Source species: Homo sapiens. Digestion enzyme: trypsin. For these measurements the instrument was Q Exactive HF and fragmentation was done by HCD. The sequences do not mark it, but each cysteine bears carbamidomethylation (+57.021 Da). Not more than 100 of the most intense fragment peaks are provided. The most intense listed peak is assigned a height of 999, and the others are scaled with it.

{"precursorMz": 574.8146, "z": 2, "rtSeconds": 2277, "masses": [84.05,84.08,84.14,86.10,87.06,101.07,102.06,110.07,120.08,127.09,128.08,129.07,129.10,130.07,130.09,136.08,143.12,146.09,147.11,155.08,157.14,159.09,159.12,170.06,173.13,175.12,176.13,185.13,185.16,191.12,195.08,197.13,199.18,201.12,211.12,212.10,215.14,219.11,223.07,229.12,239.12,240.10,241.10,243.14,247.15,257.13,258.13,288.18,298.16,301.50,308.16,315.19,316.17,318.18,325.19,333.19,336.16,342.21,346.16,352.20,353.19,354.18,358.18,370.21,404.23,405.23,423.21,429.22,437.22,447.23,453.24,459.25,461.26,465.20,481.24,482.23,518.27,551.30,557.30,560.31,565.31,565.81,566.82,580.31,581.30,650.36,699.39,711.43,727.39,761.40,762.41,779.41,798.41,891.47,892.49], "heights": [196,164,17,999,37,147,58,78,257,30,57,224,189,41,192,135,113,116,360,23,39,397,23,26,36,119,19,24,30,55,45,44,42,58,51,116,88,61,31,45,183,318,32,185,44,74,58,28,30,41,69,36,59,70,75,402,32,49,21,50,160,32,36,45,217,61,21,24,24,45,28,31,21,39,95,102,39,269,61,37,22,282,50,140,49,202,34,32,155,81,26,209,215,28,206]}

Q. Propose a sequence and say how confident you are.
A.
* QQLEVFAWK (prob. 99%)

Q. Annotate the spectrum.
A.
immonium E-18: 84.05
immonium K-17: 84.08
immonium L/I: 86.10
a1: 101.07
immonium E: 102.06
immonium F: 120.08
y1-18: 129.10
y1-17: 130.09
y1: 147.11
immonium W: 159.09
internal FA-28: 191.12
internal LE-28: 215.14
internal FA: 219.11
b2-18: 239.12
b2-17: 240.10
internal LE: 243.14
internal VF: 247.15
b2: 257.13
internal AW: 258.13
y2-17: 316.17
internal VFA: 318.18
y2: 333.19
internal LEV: 342.21
b3-18: 352.20
b3-17: 353.19
b3: 370.21
y3: 404.23
b4-18: 481.24
b4-17: 482.23
y4: 551.30
p-18^2: 565.81
b5-18: 580.31
b5-17: 581.30
y5: 650.36
b6-18: 727.39
y6-18: 761.40
y6: 779.41
b7-18: 798.41
y7: 892.49

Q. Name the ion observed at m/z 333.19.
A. What appears at m/z 333.19 is y2, namely the last 2 residues (WK), charge 1+.